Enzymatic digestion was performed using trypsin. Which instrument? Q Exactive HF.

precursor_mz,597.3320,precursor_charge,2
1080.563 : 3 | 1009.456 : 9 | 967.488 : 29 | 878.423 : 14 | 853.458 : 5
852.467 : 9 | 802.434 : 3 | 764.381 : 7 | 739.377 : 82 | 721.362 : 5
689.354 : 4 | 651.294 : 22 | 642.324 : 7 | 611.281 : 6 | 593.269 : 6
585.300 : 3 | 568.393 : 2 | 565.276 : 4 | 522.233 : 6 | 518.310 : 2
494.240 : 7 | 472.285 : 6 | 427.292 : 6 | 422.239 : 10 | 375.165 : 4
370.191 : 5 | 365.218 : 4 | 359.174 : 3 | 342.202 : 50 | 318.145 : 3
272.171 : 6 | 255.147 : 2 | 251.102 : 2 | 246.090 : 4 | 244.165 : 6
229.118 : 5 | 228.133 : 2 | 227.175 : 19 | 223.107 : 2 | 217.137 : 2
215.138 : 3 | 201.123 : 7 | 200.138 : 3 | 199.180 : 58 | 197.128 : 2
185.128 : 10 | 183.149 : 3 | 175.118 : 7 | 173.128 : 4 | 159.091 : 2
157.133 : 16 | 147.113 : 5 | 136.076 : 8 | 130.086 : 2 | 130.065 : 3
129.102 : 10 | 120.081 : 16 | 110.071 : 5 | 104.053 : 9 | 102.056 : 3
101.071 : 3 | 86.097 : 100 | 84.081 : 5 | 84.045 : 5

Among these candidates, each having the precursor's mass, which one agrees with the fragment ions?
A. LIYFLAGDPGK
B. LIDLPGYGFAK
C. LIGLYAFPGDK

Choose B, LIDLPGYGFAK.

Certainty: 99%
Annotation:
| m/z | ion |
|---|---|
| 84.081 | K-NH3 immonium |
| 86.097 | L/I immonium |
| 120.081 | F immonium |
| 129.102 | y1-H2O |
| 130.086 | y1-NH3 |
| 136.076 | Y immonium |
| 147.113 | y1 |
| 199.180 | a2 |
| 200.138 | y2-H2O |
| 201.123 | y2-NH3 |
| 227.175 | b2 |
| 229.118 | int. ID |
| 318.145 | int. PGY |
| 342.202 | b3 |
| 365.218 | y3 |
| 370.191 | y7++ |
| 375.165 | int. PGYG |
| 422.239 | y4 |
| 522.233 | int. PGYGF |
| 585.300 | y5 |
| 593.269 | int. PGYGFA |
| 642.324 | y6 |
| 739.377 | y7 |
| 852.467 | y8 |
| 967.488 | y9 |
| 1080.563 | y10 |